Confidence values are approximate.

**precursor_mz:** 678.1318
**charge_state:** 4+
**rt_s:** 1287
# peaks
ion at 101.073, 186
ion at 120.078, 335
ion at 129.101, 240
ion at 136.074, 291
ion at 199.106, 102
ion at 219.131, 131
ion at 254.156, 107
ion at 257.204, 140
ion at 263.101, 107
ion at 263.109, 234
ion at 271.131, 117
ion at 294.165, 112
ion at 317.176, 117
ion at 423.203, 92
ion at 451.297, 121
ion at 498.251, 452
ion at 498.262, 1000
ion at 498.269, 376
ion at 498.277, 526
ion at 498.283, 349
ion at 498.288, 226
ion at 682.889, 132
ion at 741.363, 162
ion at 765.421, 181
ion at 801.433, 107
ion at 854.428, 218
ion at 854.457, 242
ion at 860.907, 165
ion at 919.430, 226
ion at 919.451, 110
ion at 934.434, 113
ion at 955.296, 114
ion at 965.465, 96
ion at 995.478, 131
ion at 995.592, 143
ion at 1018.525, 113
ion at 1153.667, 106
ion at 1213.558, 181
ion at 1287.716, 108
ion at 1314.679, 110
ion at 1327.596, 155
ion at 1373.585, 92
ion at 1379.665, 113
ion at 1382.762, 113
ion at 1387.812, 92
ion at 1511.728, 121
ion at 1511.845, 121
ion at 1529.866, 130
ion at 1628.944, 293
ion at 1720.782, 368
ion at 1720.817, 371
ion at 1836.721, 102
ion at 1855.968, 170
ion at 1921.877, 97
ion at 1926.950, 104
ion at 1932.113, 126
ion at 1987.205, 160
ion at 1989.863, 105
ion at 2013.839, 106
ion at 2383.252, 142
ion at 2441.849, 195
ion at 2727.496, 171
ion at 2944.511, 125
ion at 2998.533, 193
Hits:
* LQKKEIHLYQTFVVQLQDPREP - 0.90
Modified residues: none | Calculated mass: 2708.4650 Da | Bond coverage: 7 of 21 | Observed mass: 2708.498 Da | Order taken from the database: L1-Y9, Q10-T11, V14-Q15, Q17-D18, P19-P22
Annotation: {"498.269": "y4+", "120.078": "imm F", "1628.944": "b13+", "136.074": "imm Y", "854.428": "y7+", "765.421": "b12++", "741.363": "y6+", "682.889": "b11-H2O++", "1529.866": "b12+", "1511.845": "b12-H2O+", "1382.762": "b11+", "1153.667": "b9+", "965.465": "y8-NH3+"}

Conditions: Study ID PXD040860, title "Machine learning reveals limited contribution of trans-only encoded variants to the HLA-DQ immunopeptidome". organism=Homo sapiens. Experimental condition: run type: fraction series; strain: IHW09013; material: HLA-homozygous B lymphoblastoid cells; medium: RPMI with 15% fetal bovine serum and sodium pyruvate; extract: HLA-DQ-bound peptides (SPVL3 antibody affinity eluate); fraction: RP-HPLC fraction 23. A protease was not used on the sample before the peptides were measured. The spectra were recorded on TripleTOF 5600.